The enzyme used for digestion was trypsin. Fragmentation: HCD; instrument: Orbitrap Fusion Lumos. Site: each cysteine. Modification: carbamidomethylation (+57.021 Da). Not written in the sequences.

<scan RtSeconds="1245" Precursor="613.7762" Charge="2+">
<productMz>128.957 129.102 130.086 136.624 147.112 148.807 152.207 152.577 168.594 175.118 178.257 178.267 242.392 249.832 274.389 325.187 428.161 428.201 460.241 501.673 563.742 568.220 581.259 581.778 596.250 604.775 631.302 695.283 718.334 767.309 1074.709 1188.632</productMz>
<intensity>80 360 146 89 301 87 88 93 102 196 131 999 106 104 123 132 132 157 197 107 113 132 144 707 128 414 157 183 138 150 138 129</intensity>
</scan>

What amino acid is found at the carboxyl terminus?
Lysine, i.e. K.

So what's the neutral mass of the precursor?
The neutral mass is 1225.538 Da, from (m/z − 1.00728) × 2.

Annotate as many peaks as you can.
147.112 is y1 | 460.241 is y4 | 631.302 is y6 | 718.334 is y7 | 428.201 is y8(2+) | 596.250 is b5 | 767.309 is b7 | 129.102 is y1-H2O | 130.086 is y1-NH3 | 581.778 is prec-CH4SO(2+) | 604.775 is prec-H2O(2+)

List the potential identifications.
  (pyro)-QLM(ox)HSGNPSEK, high

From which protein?
Spectrin beta chain (SPTBN1, A0A2I3M122, Papio anubis), residues 914 to 924.

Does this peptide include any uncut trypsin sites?
Count: 0.

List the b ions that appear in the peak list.
b5 and b7.